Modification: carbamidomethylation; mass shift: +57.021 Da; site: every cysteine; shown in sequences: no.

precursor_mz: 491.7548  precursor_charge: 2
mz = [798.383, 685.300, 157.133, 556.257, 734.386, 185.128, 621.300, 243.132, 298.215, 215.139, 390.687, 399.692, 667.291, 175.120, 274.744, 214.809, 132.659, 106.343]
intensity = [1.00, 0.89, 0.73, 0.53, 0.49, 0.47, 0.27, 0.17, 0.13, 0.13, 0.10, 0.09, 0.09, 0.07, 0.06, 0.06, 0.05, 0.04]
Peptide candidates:
  AIIESFM[Oxidation]R - secure, 99%
Mods: oxidation on M7 | Calculated mass: 981.4954 Da | Precursor error: -0.3 ppm | Share of listed intensity explained: 91% | Cleavages seen: 4 of 7 | Source protein: UvrABC system protein A (uvrA, A0A0D8FX64) | Taxon: Ferrimicrobium acidiphilum | Stretches of unproven order: A1-I2, S5-M7
Labelled peaks: 798.383 is y6; 685.300 is y5; 157.133 is a2; 556.257 is y4; 734.386 is y6-CH4SO; 185.128 is b2; 621.300 is y5-CH4SO; 298.215 is b3; 390.687 is y6-H2O^2+; 399.692 is y6^2+; 667.291 is y5-H2O; 175.120 is y1

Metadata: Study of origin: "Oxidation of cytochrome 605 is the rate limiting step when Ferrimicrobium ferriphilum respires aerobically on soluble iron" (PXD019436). Sample origin: Ferrimicrobium acidiphilum DSM 19497. The sample: strain: DSM 19497; material: cells. The proteins were cleaved with trypsin. Instrument and fragmentation method: Orbitrap Fusion, HCD.